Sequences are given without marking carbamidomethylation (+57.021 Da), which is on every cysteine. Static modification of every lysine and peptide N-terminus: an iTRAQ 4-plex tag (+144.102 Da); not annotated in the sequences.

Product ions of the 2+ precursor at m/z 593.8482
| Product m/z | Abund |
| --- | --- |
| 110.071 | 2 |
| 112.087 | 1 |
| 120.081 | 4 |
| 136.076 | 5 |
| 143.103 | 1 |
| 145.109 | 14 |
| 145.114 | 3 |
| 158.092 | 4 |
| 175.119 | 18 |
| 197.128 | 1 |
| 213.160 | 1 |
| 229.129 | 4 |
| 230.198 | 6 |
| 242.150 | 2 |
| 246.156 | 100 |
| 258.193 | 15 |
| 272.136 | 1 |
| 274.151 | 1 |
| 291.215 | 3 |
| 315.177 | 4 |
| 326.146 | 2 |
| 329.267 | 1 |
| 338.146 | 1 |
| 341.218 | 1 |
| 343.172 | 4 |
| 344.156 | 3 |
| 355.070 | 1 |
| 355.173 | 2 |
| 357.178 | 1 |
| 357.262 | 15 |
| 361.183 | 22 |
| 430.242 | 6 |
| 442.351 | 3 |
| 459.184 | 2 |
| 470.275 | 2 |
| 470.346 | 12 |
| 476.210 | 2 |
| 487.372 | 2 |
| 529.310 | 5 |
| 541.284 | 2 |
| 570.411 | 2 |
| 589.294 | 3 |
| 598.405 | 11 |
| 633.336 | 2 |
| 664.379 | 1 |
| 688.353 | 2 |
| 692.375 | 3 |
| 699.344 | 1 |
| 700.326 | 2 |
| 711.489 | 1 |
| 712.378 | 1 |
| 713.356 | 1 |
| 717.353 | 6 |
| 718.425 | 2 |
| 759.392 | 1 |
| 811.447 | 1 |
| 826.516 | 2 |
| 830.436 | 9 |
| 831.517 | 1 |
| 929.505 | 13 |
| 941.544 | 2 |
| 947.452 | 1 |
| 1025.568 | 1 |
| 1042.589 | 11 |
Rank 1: IVLQIDN(deam)AR
How sure: very strong, 99%
Modified residues: deamidation on N7 | Theoretical neutral mass: 1185.6839 Da | Error: -1.7 ppm | Matched intensity: 78% | Cleavages seen: 8 of 8 | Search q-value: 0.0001 | Observed mass: 1185.682 Da | Residues whose order the peaks leave open: none
Fragment assignments: Imm-R-NH3 = 112.09, tag ion = 145.11, y1-NH3 = 158.09, y1 = 175.12, int VL = 213.16, y2-NH3 = 229.13, a1 = 230.20, int LQ = 242.15, y2 = 246.16, b1 = 258.19, a2 = 329.27, int VLQ = 341.22, y3-H2O = 343.17, y3-NH3 = 344.16, int QID = 357.18, b2 = 357.26, y3 = 361.18, a3 = 442.35, y4-NH3 = 459.18, b3 = 470.35, y4 = 476.21, a4 = 570.41, y5 = 589.29, b4 = 598.41, y6-H2O = 699.34, y6-NH3 = 700.33, b5 = 711.49, y6 = 717.35, b6 = 826.52, y7 = 830.44, y8 = 929.51, b7 = 941.54

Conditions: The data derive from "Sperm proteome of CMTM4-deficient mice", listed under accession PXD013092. Sample origin: Mus musculus. Conditions of this sample: material: sperm; itraq mix: Cmtm4 knockout and wild type. The digesting enzyme was trypsin. Instrument = Q Exactive.